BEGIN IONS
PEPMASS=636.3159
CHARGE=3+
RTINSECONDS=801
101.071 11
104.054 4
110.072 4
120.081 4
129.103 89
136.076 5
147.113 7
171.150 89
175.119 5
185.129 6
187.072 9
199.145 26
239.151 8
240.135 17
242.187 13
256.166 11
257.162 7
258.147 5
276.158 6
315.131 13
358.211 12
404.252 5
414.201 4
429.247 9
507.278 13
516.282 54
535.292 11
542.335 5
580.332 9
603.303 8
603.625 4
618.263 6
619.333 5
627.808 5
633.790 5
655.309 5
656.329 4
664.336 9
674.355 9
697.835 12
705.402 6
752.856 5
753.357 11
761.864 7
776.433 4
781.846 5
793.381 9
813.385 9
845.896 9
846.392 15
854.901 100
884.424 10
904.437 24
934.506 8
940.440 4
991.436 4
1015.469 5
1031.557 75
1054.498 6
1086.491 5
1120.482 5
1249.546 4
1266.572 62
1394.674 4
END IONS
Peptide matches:
* VVGEQKPDNFEEMKEK (firm)
Modified residues: none
Molecular formula: C82H131N21O29S
Calculated mass: 1905.9142 Da
Error: +6.1 ppm
Matched intensity: 63%
Bond coverage: 14 of 15
From protein: Hydrogenase expression/formation protein related (MMP0291, Q6M0H9)
Protein's organism: Methanococcus maripaludis
Measured neutral mass: 1905.926 Da
Stretches of unproven order: P7-D8
Fragment ions: 101.071 Q immonium; 104.054 M immonium; 120.081 F immonium; 129.103 y1-H2O; 147.113 y1; 171.150 a2; 187.072 GE internal; 199.145 b2; 256.166 b3; 257.162 QK internal; 258.147 y2-H2O; 276.158 y2; 315.131 GEQ internal; 404.252 y3; 414.201 VGEQ internal; 535.292 y4; 633.790 y10 2+; 664.336 y5; 697.835 y11 2+; 752.856 y12-H2O 2+; 753.357 y12-NH3 2+; 761.864 y12 2+; 793.381 y6; 845.896 y14-H2O 2+; 846.392 y14-NH3 2+; 854.901 y14 2+; 904.437 y15 2+; 940.440 y7; 1054.498 y8; 1249.546 y10-NH3; 1266.572 y10; 1394.674 y11
Likely also present: LKPGTAYIAPGGK, 2+, precursor 636.87. Ions: 242.187 b2; 358.211 y4; 429.247 y5; 542.335 y6; 776.433 y8; 934.506 y10; 1031.557 y11

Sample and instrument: The study's record names Nitratidesulfovibrio vulgaris str. Hildenborough and Methanococcus maripaludis S2. The peptides result from digestion with trypsin. Run on Orbitrap Exploris 480, fragmented with HCD.